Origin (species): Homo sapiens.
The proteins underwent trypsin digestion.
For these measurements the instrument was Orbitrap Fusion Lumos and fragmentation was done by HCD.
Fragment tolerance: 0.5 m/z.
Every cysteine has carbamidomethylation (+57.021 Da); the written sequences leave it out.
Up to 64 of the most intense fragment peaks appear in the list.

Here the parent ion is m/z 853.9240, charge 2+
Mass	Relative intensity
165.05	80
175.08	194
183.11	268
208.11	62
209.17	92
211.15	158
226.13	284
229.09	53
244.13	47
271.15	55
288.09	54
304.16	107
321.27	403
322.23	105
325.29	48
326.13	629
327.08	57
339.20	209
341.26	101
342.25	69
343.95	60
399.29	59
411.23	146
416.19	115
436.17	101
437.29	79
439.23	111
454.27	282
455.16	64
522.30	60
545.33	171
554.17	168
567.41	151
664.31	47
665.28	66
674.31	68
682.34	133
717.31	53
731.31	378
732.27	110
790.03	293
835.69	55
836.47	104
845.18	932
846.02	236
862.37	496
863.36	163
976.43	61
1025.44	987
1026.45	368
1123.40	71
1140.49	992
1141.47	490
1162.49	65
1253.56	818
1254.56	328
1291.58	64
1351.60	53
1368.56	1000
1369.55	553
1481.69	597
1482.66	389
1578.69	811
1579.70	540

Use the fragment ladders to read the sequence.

Converting the precursor at m/z 853.9240 (2+) to neutral mass gives 1705.833 Da.

y series, C-terminal end first, starting from the mass of water plus a proton (19.018):
y1 175.08: +156.06 = R
y2 288.09: +113.01 = L/I
y3 416.19: +128.10 = K/Q
y4 545.33: +129.14 = E
y5 674.31: +128.98 = E
y6 731.31: +57.00 = G
y7 862.37: +131.06 = M
y8 1025.44: +163.07 = Y
y9 1140.49: +115.05 = D
y10 1253.56: +113.07 = L/I
y11 1368.56: +115.00 = D
y12 1481.69: +113.13 = L/I
y13 1578.69: +97.00 = P
MH+ minus the last y ion: 128.15 = K/Q

b-ion ladder, read starting at the N-terminus, from a single proton (1.007):
b2 226.13: +225.12 = a gap that fits K/Q + P (order open)
b3 339.20: +113.07 = L/I
b4 454.27: +115.07 = D
b5 567.41: +113.14 = L/I
b6 682.34: +114.93 = D
b8 976.43: +294.09 = a gap that fits F + F, or F + M(+15.99), or M + Y, or M(+15.99) + M(+15.99) (order open)
b(n) 1162.49: +186.06 = a gap that fits W, or A + D, or E + G, or S + V (order open)
b(n) 1291.58: +129.09 = E
Beyond the last b ion, up to the whole peptide (MH+, less water): 397.25 = a gap that this step does not resolve

The spectrum is assigned to KPLDIDYMGEEQLR, calculated mass 1705.835 Da. The mass differences alone cannot distinguish L from I or K from Q.

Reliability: confident
Assigned peaks: y1+ = 175.08, b2-H2O+ = 208.11, b2-NH3+ = 209.17, b2+ = 226.13, y2-NH3+ = 271.15, y2+ = 288.09, b3-H2O+ = 321.27, b3+ = 339.20, y3-NH3+ = 399.29, y3+ = 416.19, b4-H2O+ = 436.17, b4+ = 454.27, b4+ iso1 = 455.16, y4+ = 545.33, b5+ = 567.41, b6-H2O+ = 664.31, b6-NH3+ = 665.28, y5+ = 674.31, b6+ = 682.34, y6+ = 731.31, y6+ iso1 = 732.27, y13++ = 790.03, precursor-H2O++ = 845.18, y7+ = 862.37, y7+ iso1 = 863.36, b8+ = 976.43, y8+ = 1025.44, y8+ iso1 = 1026.45, y9-NH3+ = 1123.40, y9+ = 1140.49, y9+ iso1 = 1141.47, b10+ = 1162.49, y10+ = 1253.56, y10+ iso1 = 1254.56, b11+ = 1291.58, y11-NH3+ = 1351.60, y11+ = 1368.56, y11+ iso1 = 1369.55, y12+ = 1481.69, y12+ iso1 = 1482.66, y13+ = 1578.69, y13+ iso1 = 1579.70